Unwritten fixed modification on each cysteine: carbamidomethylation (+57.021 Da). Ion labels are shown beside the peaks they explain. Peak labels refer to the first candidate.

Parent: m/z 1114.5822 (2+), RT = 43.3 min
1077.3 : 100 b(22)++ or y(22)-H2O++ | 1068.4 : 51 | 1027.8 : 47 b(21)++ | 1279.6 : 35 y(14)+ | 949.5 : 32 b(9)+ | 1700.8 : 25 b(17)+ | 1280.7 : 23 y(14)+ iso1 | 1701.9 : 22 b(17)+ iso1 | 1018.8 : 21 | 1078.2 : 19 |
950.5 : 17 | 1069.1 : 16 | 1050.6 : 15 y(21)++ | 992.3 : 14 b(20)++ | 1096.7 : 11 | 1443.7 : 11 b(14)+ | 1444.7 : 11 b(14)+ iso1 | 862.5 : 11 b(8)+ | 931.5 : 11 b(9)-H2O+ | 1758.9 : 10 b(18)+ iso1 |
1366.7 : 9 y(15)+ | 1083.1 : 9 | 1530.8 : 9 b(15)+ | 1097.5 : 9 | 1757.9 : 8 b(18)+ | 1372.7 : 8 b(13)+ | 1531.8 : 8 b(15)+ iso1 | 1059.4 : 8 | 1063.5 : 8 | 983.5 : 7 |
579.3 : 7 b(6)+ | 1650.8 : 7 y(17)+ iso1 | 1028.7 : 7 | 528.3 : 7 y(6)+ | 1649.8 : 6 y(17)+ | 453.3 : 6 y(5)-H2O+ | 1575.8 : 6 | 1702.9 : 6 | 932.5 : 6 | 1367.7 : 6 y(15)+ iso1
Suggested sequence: GASLLHPWSPPTQASGLGPQAVG
Posterior probability: 99%
Chemical formula: C100H154N28O30
Calculated mass: 2227.1386 Da
Intensity explained: 69%
Bond coverage: 11 of 22
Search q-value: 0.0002
Precursor neutral mass: 2227.150 Da
Order not fixed by the main ion series: G1-A2, S3-H6, P7-W8, P10-Q13, G16-L17, P19-Q20, V22-G23

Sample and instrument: Sample conditions: run type: standard; material: synthetic tryptic peptide pool. Fragmentation by CID; spectra measured on Orbitrap Fusion ETD. MS2 resolution: low (0.5 m/z tolerance). These are synthetic peptides, not a digest.